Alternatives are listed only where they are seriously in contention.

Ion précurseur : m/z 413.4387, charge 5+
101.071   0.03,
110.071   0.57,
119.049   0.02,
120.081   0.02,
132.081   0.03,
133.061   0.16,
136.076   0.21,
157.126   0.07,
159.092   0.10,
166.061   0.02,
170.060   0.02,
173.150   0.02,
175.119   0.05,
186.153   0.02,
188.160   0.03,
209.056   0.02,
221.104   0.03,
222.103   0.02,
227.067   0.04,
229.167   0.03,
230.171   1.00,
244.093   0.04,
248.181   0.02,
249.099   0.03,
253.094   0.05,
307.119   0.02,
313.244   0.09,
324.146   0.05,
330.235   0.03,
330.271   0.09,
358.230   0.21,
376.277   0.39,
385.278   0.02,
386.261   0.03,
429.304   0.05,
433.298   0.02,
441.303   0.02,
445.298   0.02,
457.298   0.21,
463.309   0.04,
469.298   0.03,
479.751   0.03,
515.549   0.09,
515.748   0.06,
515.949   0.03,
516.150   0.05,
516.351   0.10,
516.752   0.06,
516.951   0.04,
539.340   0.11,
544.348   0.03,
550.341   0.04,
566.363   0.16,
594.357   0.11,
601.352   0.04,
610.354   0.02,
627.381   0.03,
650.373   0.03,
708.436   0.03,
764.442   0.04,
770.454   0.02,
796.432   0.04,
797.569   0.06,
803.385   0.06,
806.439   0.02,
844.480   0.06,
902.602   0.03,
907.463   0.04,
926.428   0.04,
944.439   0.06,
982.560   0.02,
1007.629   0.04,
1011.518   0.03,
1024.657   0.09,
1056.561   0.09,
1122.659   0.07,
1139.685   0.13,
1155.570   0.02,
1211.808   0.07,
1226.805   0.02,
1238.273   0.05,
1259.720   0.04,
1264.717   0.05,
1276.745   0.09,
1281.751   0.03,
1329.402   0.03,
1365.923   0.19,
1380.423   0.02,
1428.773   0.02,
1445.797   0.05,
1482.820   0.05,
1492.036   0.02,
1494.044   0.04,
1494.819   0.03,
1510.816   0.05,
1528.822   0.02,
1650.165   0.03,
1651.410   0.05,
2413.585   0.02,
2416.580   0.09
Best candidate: DQK[+229.1629]WHDK[+229.1629]QYK[+229.1629], probability 99%
PTMs: a TMT 6/10/11-plex tag on K3, a TMT 6/10/11-plex tag on K7 and a TMT 6/10/11-plex tag on K10
Molecular formula: C86[13C]12H150N21[15N]3O24
Precursor mass error: +0.1 ppm
Matched intensity: 44%
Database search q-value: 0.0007
Taxon: Homo sapiens
Observed mass: 2062.157 Da
Order not shown by the fragments: D1-Q2, K7-Q8
Identified fragments: cleaved tag at 230.171 | imm(H) at 110.071 | y1+ at 376.277 | imm(Y) at 136.076 | y5+ at 1139.685 | y2+ at 539.340 | imm(W) at 159.092 | y4+ at 1024.657 | y6+ at 1276.745 | y5-NH3+ at 1122.659 | y7-NH3+ at 1445.797 | y6-NH3+ at 1259.720 | b5-NH3+ at 907.463 | b3+ at 601.352 | b2+ at 244.093 | int K[+229.1629]WHD at 796.432 | y4-NH3+ at 1007.629 | b2-NH3+ at 227.067 | y3-NH3+ at 650.373 | imm(Q) at 101.071 | int HDK[+229.1629] at 610.354

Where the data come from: The sample is from Homo sapiens. Conditions of this sample: strain: iPSC line with NKX2-1 GFP and SFTPC tdTomato reporters; material: iPSC-derived alveolar epithelial type 2 cells; genotype: doxycycline-inducible KRAS G12D in AAVS1; extract: whole proteome; tmt mix: doxycycline vs vehicle. Peptides were generated by digestion with trypsin. Instrument | Q Exactive HF-X. Fragments with a clear isotope pattern were recalculated as singly charged ions.